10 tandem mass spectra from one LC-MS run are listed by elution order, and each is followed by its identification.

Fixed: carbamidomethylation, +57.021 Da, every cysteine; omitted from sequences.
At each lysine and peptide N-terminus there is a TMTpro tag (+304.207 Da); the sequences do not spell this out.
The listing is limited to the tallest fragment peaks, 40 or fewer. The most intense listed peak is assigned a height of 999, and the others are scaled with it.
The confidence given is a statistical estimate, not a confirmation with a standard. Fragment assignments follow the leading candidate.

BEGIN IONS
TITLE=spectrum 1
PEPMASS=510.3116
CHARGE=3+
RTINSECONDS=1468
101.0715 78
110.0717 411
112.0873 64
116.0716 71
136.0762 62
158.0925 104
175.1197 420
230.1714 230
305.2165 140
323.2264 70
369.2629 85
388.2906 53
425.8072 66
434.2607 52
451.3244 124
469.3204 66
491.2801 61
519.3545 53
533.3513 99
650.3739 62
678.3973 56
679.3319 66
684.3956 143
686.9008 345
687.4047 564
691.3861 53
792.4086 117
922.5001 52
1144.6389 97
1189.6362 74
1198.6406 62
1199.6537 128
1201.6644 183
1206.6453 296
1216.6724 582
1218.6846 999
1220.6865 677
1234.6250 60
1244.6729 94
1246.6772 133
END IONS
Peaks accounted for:
175.1197 y1
305.2165 tag ion
792.4086 y7
158.0925 y1-NH3
533.3513 b4^2
369.2629 b1^2
101.0715 imm(Q)
679.3319 y6
469.3204 b3^2
425.8072 b2^2
112.0873 imm(R-NH3)
Best hit: KLSQMSAR (0.90)
Modified residues: only the fixed ones | Molecular formula: C53[13C]14H119N15[15N]4O18S | Order not fixed by the main ion series: M5-A7

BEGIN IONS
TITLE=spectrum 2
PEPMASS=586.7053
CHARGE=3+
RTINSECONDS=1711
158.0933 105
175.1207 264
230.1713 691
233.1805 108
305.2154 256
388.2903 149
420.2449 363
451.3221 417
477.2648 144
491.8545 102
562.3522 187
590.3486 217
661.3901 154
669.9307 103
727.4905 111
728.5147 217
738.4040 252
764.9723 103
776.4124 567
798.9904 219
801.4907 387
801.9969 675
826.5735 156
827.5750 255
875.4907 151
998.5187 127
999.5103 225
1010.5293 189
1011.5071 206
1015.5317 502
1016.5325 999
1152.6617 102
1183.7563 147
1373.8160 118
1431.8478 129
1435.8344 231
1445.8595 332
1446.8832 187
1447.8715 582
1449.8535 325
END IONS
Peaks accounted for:
776.4124 b5
451.3221 y1
420.2449 b1
305.2154 tag ion
590.3486 b3
562.3522 a3
661.3901 b4
875.4907 b6
477.2648 b2
669.9307 y7^2
491.8545 y3^2
Best hit: DGIADVKK (0.99)
Modified residues: only the fixed ones | Molecular formula: C60[13C]21H139N13[15N]6O22 | Order not fixed by the main ion series: none

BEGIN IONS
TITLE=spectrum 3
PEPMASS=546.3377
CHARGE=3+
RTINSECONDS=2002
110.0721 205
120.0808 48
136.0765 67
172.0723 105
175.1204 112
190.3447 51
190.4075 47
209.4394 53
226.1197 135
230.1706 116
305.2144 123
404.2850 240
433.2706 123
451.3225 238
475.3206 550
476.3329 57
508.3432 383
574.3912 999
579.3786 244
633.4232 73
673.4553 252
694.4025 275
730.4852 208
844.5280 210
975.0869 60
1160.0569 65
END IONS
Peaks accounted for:
574.3912 b3
475.3206 b2
508.3432 y2
694.4025 y4
673.4553 b4
579.3786 y3
404.2850 b1
451.3225 y1
844.5280 b6
730.4852 b5
305.2144 tag ion
172.0723 internal-GN
Best hit: VAVVGNVDAGK (0.99)
Modified residues: only the fixed ones | Molecular formula: C60[13C]14H127N15[15N]4O21 | Order not fixed by the main ion series: none

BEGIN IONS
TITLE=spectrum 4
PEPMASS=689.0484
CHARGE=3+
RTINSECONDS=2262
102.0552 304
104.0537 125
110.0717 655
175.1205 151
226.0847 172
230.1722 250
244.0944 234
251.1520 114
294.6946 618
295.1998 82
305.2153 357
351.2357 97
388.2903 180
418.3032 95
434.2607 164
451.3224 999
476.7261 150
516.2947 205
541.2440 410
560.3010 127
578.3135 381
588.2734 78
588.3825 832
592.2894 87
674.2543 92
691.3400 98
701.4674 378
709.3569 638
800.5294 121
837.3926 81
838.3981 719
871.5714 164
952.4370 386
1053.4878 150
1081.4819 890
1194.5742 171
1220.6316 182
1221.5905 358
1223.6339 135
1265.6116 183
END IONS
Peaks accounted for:
451.3224 y1
1081.4819 b7
588.3825 y2
838.3981 b5
110.0717 imm(H)
709.3569 b4
294.6946 y2^2
952.4370 b6
578.3135 b3
701.4674 y3
305.2153 tag ion
102.0552 imm(E)
244.0944 internal-EN
1265.6116 b9
226.0847 internal-EN-H2O
1194.5742 b8
871.5714 y5
434.2607 b1
1053.4878 a7
560.3010 b3-H2O
104.0537 imm(M)
800.5294 y4
251.1520 internal-LH
691.3400 b4-H2O
351.2357 y3^2
Best hit: EGSMENEIAVLHK (0.99)
Modified residues: only the fixed ones | Molecular formula: C77[13C]14H151N19[15N]4O28S | Order not fixed by the main ion series: G2-S3

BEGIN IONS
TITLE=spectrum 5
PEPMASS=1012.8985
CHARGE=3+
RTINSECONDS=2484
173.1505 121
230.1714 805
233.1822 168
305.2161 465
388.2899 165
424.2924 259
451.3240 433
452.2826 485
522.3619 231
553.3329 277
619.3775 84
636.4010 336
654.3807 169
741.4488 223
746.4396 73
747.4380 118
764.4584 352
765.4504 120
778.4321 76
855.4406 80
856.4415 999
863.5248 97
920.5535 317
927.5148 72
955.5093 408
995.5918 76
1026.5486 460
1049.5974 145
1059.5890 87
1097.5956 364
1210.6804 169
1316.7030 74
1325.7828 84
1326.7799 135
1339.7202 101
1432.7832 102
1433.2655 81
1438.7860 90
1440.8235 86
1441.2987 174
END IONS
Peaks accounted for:
856.4415 b5
452.2826 b1
305.2161 tag ion
1026.5486 b7
451.3240 y1
955.5093 b6
1097.5956 b8
764.4584 y4
636.4010 y3
920.5535 y6
553.3329 b2
424.2924 a1
522.3619 y2
741.4488 y8^2
1210.6804 b9
654.3807 b3
1049.5974 y7
747.4380 y4-NH3
1339.7202 b10
863.5248 y5
619.3775 y3-NH3
778.4321 internal-ETDK
927.5148 a6
Best hit: FTTSDVAAIETDKEGVQNAK (0.99)
Modified residues: only the fixed ones | Molecular formula: C114[13C]21H221N27[15N]6O44 | Order not fixed by the main ion series: S4-D5, T11-D12

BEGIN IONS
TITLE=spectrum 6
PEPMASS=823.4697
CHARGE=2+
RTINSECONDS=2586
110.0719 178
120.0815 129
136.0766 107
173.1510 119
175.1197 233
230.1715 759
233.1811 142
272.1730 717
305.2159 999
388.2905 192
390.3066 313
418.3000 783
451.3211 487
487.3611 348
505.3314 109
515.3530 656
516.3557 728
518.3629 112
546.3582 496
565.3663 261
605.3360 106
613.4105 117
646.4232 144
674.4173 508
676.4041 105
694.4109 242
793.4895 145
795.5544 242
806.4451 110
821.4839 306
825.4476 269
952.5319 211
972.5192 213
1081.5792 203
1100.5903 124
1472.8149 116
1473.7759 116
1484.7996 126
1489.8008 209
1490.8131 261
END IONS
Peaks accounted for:
305.2159 tag ion
418.3000 b1
674.4173 b3
546.3582 b2
451.3211 y1
390.3066 a1
821.4839 b4
825.4476 y4
565.3663 y2
694.4109 y3
972.5192 y5
952.5319 b5
1081.5792 b6
793.4895 a4
646.4232 a3
120.0815 imm(F)
1100.5903 y6
518.3629 a2
676.4041 y3-H2O
Best hit: LQQFMENK (0.99)
Modified residues: only the fixed ones | Molecular formula: C61[13C]14H122N14[15N]4O20S | Order not fixed by the main ion series: none

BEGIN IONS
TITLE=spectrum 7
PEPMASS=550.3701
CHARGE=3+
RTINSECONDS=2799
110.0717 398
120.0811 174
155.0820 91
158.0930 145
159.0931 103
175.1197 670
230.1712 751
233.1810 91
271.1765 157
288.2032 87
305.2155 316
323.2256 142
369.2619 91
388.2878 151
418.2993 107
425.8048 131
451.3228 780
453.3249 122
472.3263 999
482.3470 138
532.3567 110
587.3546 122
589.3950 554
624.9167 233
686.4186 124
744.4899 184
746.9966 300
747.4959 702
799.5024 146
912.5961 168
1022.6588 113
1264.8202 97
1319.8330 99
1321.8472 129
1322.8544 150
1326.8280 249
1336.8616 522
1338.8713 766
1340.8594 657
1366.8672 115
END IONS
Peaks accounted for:
472.3263 y4
175.1197 y1
589.3950 b5^2
305.2155 tag ion
624.9167 b6^2
912.5961 y8
271.1765 y2-NH3
799.5024 y7
158.0930 y1-NH3
482.3470 b3^2
425.8048 b2^2
686.4186 y6
587.3546 y5
369.2619 b1^2
288.2032 y2
Best hit: KLLVDAILR (0.90)
Modified residues: only the fixed ones | Molecular formula: C64[13C]14H139N15[15N]4O18 | Order not fixed by the main ion series: none

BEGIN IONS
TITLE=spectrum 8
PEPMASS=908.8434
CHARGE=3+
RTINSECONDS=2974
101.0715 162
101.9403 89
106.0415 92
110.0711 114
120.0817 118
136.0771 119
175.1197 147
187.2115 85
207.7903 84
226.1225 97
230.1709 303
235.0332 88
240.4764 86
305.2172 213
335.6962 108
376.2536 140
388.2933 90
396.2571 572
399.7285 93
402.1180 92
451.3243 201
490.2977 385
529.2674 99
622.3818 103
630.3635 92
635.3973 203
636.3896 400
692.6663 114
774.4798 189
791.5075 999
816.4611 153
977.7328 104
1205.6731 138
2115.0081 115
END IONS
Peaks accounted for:
791.5075 y4
396.2571 y4^2
490.2977 b2
305.2172 tag ion
774.4798 y4-NH3
101.0715 imm(Q)
816.4611 b5
175.1197 y1
376.2536 b1
120.0817 imm(F)
Best hit: ANPTQLNTVEFLWDPSKR (0.90)
Modified residues: only the fixed ones | Molecular formula: C111[13C]14H196N28[15N]4O35 | Order not fixed by the main ion series: P3-Q5, L6-D14, P15-K17

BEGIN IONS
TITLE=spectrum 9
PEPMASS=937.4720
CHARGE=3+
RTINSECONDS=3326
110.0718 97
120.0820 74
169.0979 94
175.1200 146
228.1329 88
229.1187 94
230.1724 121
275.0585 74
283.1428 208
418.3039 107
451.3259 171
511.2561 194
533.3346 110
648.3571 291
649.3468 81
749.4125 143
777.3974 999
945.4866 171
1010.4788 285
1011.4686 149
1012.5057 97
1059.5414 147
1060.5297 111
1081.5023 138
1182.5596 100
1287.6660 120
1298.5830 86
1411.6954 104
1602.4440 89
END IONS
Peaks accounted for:
777.3974 b4
648.3571 b3
1010.4788 y9
283.1428 internal-PAN
511.2561 internal-PANLD
945.4866 b6
1059.5414 b7
175.1200 y1
1081.5023 y10
1287.6660 b9
533.3346 b2
418.3039 b1
1182.5596 y11
169.0979 internal-PA
229.1187 internal-LD
120.0820 imm(F)
Best hit: IDDEPANLDILDTAGQAEFTAMR (0.90)
Modified residues: only the fixed ones | Molecular formula: C114[13C]7H193N29[15N]2O43S | Order not fixed by the main ion series: P5-A6, L8-D9, I10-D12, G15-M22

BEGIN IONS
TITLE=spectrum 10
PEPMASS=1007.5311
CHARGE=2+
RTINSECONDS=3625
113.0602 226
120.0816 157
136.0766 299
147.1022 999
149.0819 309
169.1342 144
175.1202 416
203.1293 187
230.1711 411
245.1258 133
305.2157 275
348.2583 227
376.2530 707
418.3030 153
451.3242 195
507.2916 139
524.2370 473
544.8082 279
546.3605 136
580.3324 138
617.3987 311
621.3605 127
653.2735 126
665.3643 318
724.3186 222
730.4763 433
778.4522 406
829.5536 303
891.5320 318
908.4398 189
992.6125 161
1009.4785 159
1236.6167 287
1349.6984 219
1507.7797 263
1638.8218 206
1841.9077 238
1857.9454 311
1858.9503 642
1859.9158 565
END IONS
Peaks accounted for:
376.2530 b1
524.2370 y4
175.1202 y1
778.4522 b5
665.3643 b4
891.5320 b6
1236.6167 y11
305.2157 tag ion
1507.7797 y14
348.2583 a1
724.3186 y6
1349.6984 y12
1638.8218 y15
908.4398 y8
1009.4785 y9
507.2916 b2
245.1258 y2-NH3
653.2735 y5
Best hit: AMGTLLNTAIAEMMSR (0.99)
Modified residues: only the fixed ones | Molecular formula: C78[13C]7H149N21[15N]2O26S3 | Order not fixed by the main ion series: G3-T4, A9-I10, M13-S15

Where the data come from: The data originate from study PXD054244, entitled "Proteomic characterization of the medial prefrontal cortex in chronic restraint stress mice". Sample organism: Mus musculus. The sample: material: medial prefrontal cortex. The proteins were cleaved with trypsin. Measurements were performed with Orbitrap Fusion Lumos as the instrument.